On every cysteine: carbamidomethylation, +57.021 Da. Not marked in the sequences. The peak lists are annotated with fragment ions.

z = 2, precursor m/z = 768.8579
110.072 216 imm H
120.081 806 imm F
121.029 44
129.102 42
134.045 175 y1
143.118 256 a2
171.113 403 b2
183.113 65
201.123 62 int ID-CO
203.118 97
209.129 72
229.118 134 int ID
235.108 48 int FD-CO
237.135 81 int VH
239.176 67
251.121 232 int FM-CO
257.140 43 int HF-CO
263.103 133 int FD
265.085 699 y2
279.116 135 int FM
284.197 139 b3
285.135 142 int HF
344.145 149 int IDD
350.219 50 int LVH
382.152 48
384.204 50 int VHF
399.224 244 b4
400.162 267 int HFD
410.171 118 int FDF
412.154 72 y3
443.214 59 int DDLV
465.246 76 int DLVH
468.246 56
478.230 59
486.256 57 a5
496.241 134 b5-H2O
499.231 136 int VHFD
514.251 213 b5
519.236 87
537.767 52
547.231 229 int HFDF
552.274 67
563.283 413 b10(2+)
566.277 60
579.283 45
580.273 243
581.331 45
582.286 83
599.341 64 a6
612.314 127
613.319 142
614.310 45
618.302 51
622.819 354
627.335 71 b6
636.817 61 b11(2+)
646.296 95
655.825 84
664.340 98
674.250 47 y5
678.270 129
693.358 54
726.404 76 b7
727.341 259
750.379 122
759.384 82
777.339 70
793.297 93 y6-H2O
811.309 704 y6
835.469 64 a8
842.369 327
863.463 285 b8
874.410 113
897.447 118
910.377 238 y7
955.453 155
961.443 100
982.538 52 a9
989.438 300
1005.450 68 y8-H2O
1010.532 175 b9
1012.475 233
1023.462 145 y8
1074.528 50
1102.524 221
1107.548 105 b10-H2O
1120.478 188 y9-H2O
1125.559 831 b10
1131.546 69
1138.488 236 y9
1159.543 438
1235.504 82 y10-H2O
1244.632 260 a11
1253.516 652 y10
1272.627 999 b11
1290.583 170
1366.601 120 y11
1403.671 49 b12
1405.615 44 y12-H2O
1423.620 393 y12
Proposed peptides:
  LGIDDLVHFDFMD, probability 99%
Mods: none | Theoretical neutral mass: 1535.6966 Da | Bond coverage: 12 of 12 | From protein: ATP-dependent RNA helicase DHX15 (DHX15, O43143) | Residues: 517-529 | Protein's organism: Homo sapiens | Stretches of unproven order: none

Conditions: The sample under study is from Homo sapiens. Recorded for this sample: strain: HEK293T; material: cells; treatment: MAGED2 wild type bait; genotype: MAGED2 wild type. Note that fragmentation was by HCD.